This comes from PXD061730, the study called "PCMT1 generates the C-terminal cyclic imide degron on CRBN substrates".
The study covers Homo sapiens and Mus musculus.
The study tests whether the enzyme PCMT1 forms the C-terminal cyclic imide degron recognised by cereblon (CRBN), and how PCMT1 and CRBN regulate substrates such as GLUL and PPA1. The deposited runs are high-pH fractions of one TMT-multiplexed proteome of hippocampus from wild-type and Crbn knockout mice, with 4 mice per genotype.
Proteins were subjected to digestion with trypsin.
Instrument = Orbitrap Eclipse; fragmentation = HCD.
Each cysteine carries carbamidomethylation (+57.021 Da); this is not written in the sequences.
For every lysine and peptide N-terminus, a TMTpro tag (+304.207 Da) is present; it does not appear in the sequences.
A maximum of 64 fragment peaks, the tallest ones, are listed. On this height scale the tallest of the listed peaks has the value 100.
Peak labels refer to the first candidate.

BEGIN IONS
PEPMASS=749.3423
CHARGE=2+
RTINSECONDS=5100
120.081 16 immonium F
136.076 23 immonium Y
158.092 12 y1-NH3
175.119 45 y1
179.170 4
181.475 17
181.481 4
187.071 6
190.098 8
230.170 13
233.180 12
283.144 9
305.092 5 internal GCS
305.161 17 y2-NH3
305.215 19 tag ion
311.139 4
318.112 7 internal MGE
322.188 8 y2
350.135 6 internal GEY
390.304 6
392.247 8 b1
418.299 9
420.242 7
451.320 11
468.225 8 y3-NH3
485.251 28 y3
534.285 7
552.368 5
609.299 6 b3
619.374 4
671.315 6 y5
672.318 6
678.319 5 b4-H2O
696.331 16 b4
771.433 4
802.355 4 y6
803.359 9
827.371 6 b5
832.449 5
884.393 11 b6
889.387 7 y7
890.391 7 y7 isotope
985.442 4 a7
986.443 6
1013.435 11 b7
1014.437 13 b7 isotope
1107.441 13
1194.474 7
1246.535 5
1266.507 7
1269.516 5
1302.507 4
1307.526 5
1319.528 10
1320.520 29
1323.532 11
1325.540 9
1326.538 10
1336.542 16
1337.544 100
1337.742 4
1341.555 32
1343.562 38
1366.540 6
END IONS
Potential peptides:
#1 SGCSMGEYFR | 0.99
Modified residues: only the fixed ones | Elemental formula: C57[13C]7H97N15[15N]2O20S2 | Precursor mass error: -0.8 ppm | Bond coverage: 8 of 9 | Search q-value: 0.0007 | Measured neutral mass: 1496.670 Da | Cleavage: one end was not made by the enzyme | Order not shown by the fragments: G2-C3